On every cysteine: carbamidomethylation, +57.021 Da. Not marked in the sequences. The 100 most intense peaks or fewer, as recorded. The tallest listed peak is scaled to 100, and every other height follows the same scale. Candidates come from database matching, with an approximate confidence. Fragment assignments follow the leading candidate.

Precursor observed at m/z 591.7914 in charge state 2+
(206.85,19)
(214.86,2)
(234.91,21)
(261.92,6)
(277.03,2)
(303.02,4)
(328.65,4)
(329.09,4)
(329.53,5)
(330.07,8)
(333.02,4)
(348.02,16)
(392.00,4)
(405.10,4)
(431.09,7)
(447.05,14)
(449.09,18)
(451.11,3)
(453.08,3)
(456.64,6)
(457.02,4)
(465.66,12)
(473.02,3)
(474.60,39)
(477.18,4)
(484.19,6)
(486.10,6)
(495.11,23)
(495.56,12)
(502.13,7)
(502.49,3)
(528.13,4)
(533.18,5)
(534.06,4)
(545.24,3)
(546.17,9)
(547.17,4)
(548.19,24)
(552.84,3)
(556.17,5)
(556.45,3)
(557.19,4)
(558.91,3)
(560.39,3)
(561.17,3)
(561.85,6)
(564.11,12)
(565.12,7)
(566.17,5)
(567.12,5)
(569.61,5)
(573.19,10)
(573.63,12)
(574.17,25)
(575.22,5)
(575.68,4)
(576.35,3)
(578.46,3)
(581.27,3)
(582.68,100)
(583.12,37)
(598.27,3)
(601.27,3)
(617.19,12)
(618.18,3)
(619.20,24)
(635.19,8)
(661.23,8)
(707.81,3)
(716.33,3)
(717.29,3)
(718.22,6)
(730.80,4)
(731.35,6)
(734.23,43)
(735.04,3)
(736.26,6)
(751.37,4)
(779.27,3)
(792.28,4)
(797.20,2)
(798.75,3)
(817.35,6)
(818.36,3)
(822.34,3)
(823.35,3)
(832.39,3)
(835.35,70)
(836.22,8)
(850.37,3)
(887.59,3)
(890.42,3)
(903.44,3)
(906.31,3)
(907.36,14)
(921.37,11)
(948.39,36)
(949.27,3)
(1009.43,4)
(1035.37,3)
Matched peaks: 206.85 -> a2, 234.91 -> b2, 261.92 -> y2, 330.07 -> b3-H2O, 333.02 -> y3, 348.02 -> b3, 431.09 -> b4-H2O, 447.05 -> y4, 449.09 -> b4, 465.66 -> y9-H2O^2, 474.60 -> y9^2, 546.17 -> b5-H2O, 547.17 -> b5-H2O M+1, 548.19 -> y5, 564.11 -> b5, 582.68 -> prec-H2O^2, 601.27 -> y6-H2O, 617.19 -> b6-H2O, 618.18 -> b6-H2O M+1, 619.20 -> y6, 635.19 -> b6, 718.22 -> b7-H2O, 734.23 -> y7, 735.04 -> y7 M+1, 736.26 -> b7, 817.35 -> y8-H2O, 818.36 -> y8-H2O M+1, 835.35 -> y8, 836.22 -> y8 M+1, 850.37 -> b8, 921.37 -> b9, 948.39 -> y9, 949.27 -> y9 M+1
Top candidate: SFLTDATNASR, 99%
Mods: none
Calculated mass: 1181.5677 Da
Explained intensity: 61%
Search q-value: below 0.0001
Observed mass: 1181.568 Da
Order not shown by the fragments: S1-F2, S10-R11

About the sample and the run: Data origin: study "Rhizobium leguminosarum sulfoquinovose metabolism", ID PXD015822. Sample species: Rhizobium cf. leguminosarum. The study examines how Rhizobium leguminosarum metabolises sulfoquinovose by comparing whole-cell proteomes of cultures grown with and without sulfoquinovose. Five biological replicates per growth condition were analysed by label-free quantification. The sample: material: whole cell lysate; treatment: sulfoquinovose. Proteolysis was carried out with trypsin. Instrument: LTQ Orbitrap Elite; fragmentation: CID. Fragment tolerance: 0.5 m/z.